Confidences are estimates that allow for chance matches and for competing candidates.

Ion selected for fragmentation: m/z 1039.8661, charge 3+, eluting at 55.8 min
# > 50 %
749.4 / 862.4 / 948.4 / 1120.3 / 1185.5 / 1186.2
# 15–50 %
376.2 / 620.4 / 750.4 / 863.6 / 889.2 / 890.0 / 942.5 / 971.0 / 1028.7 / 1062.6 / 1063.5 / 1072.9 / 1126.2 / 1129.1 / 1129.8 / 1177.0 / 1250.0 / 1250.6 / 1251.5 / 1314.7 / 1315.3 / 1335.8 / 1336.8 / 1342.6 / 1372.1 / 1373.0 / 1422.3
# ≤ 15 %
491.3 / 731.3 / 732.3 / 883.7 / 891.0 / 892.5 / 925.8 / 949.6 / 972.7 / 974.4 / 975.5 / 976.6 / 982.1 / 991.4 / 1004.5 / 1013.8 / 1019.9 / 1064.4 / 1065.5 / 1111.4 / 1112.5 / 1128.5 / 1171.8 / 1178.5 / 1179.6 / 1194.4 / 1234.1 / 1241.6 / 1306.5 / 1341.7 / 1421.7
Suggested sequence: FEPPLFHPNVYPSGTVC(+57.02)LSILEEDK(+229.16)
Reliability: 0.99
Other possibilities: none found
Mods: carbamidomethylation on C17 and a TMT 6/10/11-plex tag on K25
Chemical formula: C141[13C]4H218N31[15N]O42S
Calculated mass: 3116.5732 Da
Precursor error: +1.1 ppm
Share of listed intensity explained: 41%
Backbone bonds with an ion: 11 of 24
Source protein: SUMO-conjugating enzyme UBC9 (UBE2I, P63279)
Protein positions: 77-101
Protein's organism: Homo sapiens
Observed mass: 3116.576 Da
Order taken from the database: F1-F6, H7-V10, P12-V16, C17-L18
Ion assignments:
y(1)	376.2
y(2)	491.3
y(3)	620.4
y(4)-NH3	732.3
y(4)	749.4
y(4) isotope	750.4
y(5)	862.4
y(5) isotope	863.6
y(14)++	889.2
y(15)++	971.0
y(6)	975.5
b(18)++	1028.7
y(7)	1062.6
b(20)++	1128.5
b(10)	1178.5
b(10) isotope	1179.6
b(21)++	1185.5
y(19)++	1194.4
b(22)++	1250.0
y(9)	1335.8
y(9) isotope	1336.8
b(11)	1341.7

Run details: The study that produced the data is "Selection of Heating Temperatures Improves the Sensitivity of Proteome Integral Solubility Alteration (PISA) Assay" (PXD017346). Taxon: Homo sapiens. Sample conditions: material: cell line lysate. The proteins underwent trypsin digestion. Peptides were fragmented with CID and the spectra were recorded on Orbitrap Fusion. Fragment masses are of low resolution, good to about 0.5 m/z.